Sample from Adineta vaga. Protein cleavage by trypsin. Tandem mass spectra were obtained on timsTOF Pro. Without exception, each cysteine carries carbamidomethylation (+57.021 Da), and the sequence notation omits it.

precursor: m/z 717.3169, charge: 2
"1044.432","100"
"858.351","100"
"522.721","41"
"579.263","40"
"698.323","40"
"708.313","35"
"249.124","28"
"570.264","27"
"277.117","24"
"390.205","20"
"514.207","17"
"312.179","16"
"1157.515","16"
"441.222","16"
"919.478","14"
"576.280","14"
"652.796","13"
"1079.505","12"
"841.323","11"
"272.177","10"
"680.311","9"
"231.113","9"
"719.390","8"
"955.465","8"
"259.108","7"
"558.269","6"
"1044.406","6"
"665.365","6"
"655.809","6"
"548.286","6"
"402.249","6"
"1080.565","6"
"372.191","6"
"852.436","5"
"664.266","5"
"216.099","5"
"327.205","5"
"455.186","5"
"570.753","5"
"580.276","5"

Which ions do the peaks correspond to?
- 249.124: a2+
- 259.108: b2-H2O+
- 277.117: b2+
- 312.179: y2+
- 372.191: b3-H2O+
- 390.205: b3+
- 441.222: y3+
- 514.207: y7-NH3++
- 522.721: y7++
- 548.286: a4+
- 558.269: b4-H2O+
- 570.264: y4+
- 570.753: y8-NH3++
- 576.280: b4+
- 579.263: y8++
- 652.796: y9++
- 680.311: y5-H2O+
- 698.323: y5+
- 708.313: parent-H2O++
- 841.323: y6-NH3+
- 858.351: y6+
- 1044.432: y7+
- 1157.515: y8+

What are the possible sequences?
#1 EFIWCQEEHR 99%

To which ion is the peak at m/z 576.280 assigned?
Ion b4+ is the peak at m/z 576.280: the first 4 residues (EFIW), charge 1+.

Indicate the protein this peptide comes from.
Transketolase-like pyrimidine-binding domain-containing protein (EDS130_LOCUS12586, A0A814DE52, Adineta ricciae), residues 858 to 867; it is shared, with other genes numbering 2.